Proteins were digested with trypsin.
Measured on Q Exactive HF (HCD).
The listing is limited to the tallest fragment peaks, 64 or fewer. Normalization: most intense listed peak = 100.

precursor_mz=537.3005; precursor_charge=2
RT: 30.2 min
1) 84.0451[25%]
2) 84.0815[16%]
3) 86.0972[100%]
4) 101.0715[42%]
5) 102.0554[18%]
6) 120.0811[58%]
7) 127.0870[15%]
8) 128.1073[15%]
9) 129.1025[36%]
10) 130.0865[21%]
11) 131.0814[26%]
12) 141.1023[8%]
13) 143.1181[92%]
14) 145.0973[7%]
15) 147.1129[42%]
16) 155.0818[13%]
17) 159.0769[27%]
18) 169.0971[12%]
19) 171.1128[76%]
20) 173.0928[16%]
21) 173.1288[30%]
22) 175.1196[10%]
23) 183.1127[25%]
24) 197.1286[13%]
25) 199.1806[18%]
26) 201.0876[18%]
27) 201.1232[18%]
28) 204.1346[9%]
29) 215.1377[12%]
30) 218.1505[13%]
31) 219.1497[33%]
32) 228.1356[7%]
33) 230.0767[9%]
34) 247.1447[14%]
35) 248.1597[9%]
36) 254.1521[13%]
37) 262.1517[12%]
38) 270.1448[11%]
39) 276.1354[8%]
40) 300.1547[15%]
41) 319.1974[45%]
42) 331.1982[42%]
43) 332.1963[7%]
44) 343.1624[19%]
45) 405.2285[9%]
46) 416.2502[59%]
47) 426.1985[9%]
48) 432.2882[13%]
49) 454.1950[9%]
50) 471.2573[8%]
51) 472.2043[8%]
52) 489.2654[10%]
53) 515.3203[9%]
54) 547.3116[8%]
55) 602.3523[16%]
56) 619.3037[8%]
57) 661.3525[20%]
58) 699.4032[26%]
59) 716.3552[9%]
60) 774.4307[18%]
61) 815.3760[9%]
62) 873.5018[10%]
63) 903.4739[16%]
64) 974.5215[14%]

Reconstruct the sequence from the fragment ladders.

Precursor: m/z 537.3005; charge: 2+; neutral mass: 1072.586 Da.

Stepping through the y ions from the C-terminus, beginning from water plus a proton (19.018):
y1 147.1129: +128.0951 = K
y2 218.1505: +71.0376 = A
y3 319.1974: +101.0469 = T
y4 432.2882: +113.0908 = L/I
y5 547.3116: +115.0234 = D
y6 661.3525: +114.0409 = N
y7 774.4307: +113.0782 = L/I
y8 903.4739: +129.0432 = E
y9 974.5215: +71.0476 = A
Last y -> MH+ (whole peptide): 99.07 = V

b ions, from the N-terminus, starting at a proton (1.007):
b2 171.1128: +170.1055 = possibly A + V, or G + L/I
b3 300.1547: +129.0419 = E

matched_peptide = VAELNDITAK; calculated_mass = 1072.576 Da. The mass differences alone cannot distinguish L from I.

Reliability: 0.99
Peak assignments:
mz,ion
84.0451,imm(E-H2O)
84.0815,imm(K-NH3)
86.0972,imm(L/I)
102.0554,imm(E)
129.1025,y1-H2O
130.0865,y1-NH3
143.1181,a2
147.1129,y1
171.1128,b2
201.1232,y2-NH3
218.1505,y2
300.1547,b3
319.1974,y3
343.1624,int. LND
432.2882,y4
472.2043,int. ELND
547.3116,y5
661.3525,y6
774.4307,y7
903.4739,y8
974.5215,y9